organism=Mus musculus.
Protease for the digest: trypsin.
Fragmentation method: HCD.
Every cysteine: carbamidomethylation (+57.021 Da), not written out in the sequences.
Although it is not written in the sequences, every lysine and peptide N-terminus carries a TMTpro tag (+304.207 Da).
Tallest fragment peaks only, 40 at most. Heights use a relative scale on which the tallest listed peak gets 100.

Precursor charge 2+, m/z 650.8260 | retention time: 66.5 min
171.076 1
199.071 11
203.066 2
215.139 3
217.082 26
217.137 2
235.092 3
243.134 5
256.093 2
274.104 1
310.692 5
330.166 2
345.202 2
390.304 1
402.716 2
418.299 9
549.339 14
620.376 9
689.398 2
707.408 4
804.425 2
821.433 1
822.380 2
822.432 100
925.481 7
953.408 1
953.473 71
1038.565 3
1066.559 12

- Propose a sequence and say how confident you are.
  {"LMASDMIES": "almost certain"}

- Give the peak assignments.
  822.432  b5
953.473  b6
217.082  y2-H2O
549.339  b2
1066.559  b7
620.376  b3
418.299  b1
925.481  a6
243.134  internal-IE
707.408  b4
235.092  y2
1038.565  a7
215.139  internal-IE-CO
203.066  internal-SD
256.093  internal-ASD-H2O
330.166  y3-H2O
804.425  b5-H2O
689.398  b4-H2O
390.304  a1
274.104  internal-ASD